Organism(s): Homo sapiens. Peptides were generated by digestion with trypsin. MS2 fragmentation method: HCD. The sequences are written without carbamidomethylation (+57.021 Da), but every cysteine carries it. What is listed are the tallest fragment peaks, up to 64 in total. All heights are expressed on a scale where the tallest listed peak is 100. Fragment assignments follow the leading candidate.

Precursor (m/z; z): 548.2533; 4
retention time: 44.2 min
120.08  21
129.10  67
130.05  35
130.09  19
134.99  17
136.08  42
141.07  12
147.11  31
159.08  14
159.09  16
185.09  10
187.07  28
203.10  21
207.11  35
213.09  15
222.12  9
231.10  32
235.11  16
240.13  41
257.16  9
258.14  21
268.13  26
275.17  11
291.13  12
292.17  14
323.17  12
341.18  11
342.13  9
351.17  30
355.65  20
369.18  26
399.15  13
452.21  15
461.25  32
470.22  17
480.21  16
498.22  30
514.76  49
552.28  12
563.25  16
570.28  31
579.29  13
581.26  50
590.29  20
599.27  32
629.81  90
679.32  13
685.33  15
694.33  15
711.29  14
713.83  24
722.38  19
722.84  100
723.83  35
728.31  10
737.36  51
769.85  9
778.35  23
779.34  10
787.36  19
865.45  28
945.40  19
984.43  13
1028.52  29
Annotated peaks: y(1) = 147.11; y(2) = 275.17; y(3) = 461.25; y(4) = 590.29; y(5) = 737.36; y(6) = 865.45; y(7) = 1028.52; y(7)++ = 514.76; y(8)++ = 579.29; y(9)++ = 629.81; y(10)++ = 694.33; y(11)++ = 722.84; y(12)++ = 787.36; b(2) = 258.14; y(1)-H2O = 129.10; y(1)-NH3 = 130.09; y(2)-H2O = 257.16; y(8)-H2O++ = 570.28; y(10)-H2O++ = 685.33; y(11)-H2O++ = 713.83; y(12)-H2O++ = 778.35; b(2)-H2O = 240.13; b(3)-H2O = 369.18; b(3)-H2O++ = 185.09; b(4)-H2O = 498.22; b(5)-H2O = 599.27; b(6)-H2O = 728.31; EG-CO internal = 159.08; EG internal = 187.07; ET-CO internal = 203.10; ET-H2O internal = 213.09; ET internal = 231.10; YK internal = 292.17; imm F = 120.08; imm Y = 136.08; imm W = 159.09
Possible peptides:
1. EKEETEGETEYKFEWQK | 0.99
Modifications: none | Theoretical neutral mass: 2188.9801 Da | Precursor error: +1.8 ppm | Cleavages seen: 13 of 16 | Protein: Corepressor interacting with RBPJ 1 (CIR1, Q86X95) | Protein positions: 84-100 | Species: Homo sapiens | Residues the ladder does not order: E1-K2, E3-T5